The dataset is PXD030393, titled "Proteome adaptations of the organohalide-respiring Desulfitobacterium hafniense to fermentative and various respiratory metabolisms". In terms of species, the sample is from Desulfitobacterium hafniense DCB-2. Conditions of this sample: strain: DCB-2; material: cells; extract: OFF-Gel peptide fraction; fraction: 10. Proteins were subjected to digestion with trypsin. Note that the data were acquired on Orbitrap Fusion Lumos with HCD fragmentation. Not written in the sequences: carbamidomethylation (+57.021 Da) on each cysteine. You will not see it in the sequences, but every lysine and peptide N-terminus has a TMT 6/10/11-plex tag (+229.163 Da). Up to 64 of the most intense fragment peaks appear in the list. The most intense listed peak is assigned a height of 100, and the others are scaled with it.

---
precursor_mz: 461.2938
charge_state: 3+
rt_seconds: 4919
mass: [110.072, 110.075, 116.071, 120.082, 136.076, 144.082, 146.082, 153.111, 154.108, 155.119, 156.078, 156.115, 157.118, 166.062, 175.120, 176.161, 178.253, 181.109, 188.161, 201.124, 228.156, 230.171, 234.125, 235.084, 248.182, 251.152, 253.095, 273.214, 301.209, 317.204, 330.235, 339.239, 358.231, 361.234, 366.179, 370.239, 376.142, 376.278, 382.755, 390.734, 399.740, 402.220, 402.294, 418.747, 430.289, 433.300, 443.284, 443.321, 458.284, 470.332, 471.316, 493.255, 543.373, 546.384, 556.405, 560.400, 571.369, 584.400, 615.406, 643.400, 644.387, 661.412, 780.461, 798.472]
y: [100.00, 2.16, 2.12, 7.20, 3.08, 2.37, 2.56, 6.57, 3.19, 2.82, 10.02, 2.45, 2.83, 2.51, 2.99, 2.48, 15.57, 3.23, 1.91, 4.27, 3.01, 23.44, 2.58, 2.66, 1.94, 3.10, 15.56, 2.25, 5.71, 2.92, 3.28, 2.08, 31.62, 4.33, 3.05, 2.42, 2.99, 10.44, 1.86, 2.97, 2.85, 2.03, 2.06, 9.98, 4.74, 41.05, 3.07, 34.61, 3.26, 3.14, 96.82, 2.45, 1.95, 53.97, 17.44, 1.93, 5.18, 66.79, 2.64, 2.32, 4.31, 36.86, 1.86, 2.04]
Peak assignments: y1 +K = 376.28, y2 +G = 433.30, y3 +L = 546.38, y4 +D = 661.41, y5 +H = 798.47, y5++ = 399.74, b1 +A = 301.21, b2 +G = 358.23, b3 +L = 471.32, b4 +L = 584.40, b5++ +H = 361.23, b6++ +D = 418.75, y4-H2O = 643.40, y4-NH3 = 644.39, y5-H2O = 780.46, y5-H2O++ = 390.73, a1 = 273.21, a2 = 330.24, a3 = 443.32, a4 = 556.41, int. LH = 251.15, int. HD = 253.10, int. LHD = 366.18, imm(H) = 110.07, intact tag = 230.17
Top candidate: AGLLHDLGK
ID confidence: strong
Lower-ranked matches: AGLLHDIGK (very weak)
PTMs: only the fixed ones
Elemental formula: C57[13C]8H110N14[15N]2O16
Calculated mass: 1380.8495 Da
Precursor mass error: +7.3 ppm
Backbone bonds with an ion: 8 of 8
Observed mass: 1380.860 Da